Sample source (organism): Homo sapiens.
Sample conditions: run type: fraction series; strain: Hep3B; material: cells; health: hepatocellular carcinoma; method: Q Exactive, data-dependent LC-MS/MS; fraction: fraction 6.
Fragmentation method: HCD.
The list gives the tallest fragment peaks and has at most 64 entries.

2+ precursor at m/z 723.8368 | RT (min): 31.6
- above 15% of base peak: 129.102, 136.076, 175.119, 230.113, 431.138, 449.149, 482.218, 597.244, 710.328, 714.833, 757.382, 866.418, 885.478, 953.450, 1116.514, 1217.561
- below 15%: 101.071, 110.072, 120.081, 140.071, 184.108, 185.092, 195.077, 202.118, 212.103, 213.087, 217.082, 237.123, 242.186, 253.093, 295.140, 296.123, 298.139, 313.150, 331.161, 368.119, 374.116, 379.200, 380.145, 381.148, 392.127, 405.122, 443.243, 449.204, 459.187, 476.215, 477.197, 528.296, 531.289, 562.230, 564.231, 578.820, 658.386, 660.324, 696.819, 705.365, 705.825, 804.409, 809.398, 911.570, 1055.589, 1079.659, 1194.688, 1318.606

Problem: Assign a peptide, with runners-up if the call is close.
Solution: QTTYSGVIDC[+57.0215]FR (high, 99%)

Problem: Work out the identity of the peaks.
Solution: y8 953.45 | immonium Y 136.08 | y7 866.42 | prec-H2O++ 714.83 | y10 1217.56 | y5 710.33 | y3 482.22 | y9 1116.51 | y1 175.12 | b2 230.11 | y4 597.24 | b2-H2O 212.10 | y6 809.40 | b3-H2O 313.15 | a1 101.07 | a2 202.12 | b4-NH3 477.20 | b2-NH3 213.09 | b3 331.16 | immonium F 120.08 | y11 1318.61 | b5-NH3 564.23 | b4-H2O 476.22